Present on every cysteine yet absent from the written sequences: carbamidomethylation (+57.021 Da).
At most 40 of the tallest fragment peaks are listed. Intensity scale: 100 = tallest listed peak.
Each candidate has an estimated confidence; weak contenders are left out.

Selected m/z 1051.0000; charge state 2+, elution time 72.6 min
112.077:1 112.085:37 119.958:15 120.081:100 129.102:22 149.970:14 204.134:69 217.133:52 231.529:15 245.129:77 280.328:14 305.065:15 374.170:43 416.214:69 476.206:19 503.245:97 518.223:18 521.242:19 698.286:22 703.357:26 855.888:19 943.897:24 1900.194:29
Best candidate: FPFEFNPASDFVSISPDGK
Conf.: 90%
PTMs: none | Calculated mass: 2099.9840 Da | Share of listed intensity explained: 73% | Bonds covered: 6 of 18 | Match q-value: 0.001 | Source protein: Polysaccharide deacetylase (TPE_0306, S5ZJS2) | Position in protein: 258-276 | Measured neutral mass: 2099.985 Da | Order not fixed by the main ion series: F1-P2, F3-E4, F5-V12, S13-I14, P16-D17, G18-K19
Fragment annotation: 120.081 = immonium F | 129.102 = y1-H2O | 204.134 = y2 | 217.133 = a2 | 245.129 = b2 | 374.170 = int. PFE | 416.214 = y4 | 503.245 = y5 | 518.223 = int. PASDF | 521.242 = b4 | 703.357 = y7

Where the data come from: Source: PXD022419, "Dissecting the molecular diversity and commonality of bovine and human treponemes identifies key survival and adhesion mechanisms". The sample: organism: Treponema pedis; material: cell pellet. Peptides were generated by digestion with trypsin. Acquisition was done on Q Exactive.